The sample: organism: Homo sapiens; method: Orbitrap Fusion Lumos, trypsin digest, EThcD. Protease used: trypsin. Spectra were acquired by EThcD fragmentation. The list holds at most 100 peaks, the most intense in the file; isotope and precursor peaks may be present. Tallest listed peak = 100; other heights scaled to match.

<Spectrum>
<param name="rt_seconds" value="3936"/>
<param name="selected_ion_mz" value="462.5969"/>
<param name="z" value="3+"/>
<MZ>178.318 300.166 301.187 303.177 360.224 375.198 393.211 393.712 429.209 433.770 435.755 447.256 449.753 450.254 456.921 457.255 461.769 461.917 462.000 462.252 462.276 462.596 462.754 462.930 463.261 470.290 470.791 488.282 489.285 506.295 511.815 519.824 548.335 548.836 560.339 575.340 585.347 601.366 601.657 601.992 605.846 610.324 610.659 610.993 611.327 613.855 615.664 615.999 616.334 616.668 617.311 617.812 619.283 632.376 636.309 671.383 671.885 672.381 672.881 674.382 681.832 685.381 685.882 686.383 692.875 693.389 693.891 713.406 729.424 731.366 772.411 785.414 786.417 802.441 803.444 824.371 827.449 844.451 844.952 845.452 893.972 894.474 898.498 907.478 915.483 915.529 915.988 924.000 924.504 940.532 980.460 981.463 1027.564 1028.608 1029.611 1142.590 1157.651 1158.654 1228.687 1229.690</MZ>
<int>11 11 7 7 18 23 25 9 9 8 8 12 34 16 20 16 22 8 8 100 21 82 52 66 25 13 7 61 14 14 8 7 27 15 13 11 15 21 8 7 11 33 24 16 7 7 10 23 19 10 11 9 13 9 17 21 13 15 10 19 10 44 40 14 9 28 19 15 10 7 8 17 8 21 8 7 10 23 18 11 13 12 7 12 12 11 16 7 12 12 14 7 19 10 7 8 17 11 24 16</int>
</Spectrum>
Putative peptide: KVDSLNQLLEAR
How sure: high
Elemental formula: C59H104N18O20; Mass error: +1.0 ppm; Matched intensity: 45%; Bond coverage: 10 of 11; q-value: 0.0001; Residues whose order the peaks leave open: K1-V2
Fragment ions: y5^2+ (301.187); c3 (360.224); y3 (375.198); b7^2+ (393.211); b7^2+ isotope (393.712); c4 (447.256); b8^2+ (449.753); b8^2+ isotope (450.254); parent-NH3^3+ (456.921); parent-NH3^3+ isotope (457.255); parent^3+ (462.596); parent^3+ isotope (462.930); parent^3+ 2nd isotope (463.261); y4 (488.282); y4 isotope (489.285); b9^2+ (506.295); c5 (560.339); z5 (585.347); y5 (601.366); parent^2+ (693.389); parent^2+ isotope (693.891); z6 (713.406); y6 (729.424); b7 (785.414); b7 isotope (786.417); c7 (802.441); c7 isotope (803.444); z7 (827.449); b8 (898.498); c8 (915.529); z8 (940.532); z9 (1027.564); c9 (1028.608); c9 isotope (1029.611); z10 (1142.590); c10 (1157.651); c10 isotope (1158.654); c11 (1228.687); c11 isotope (1229.690)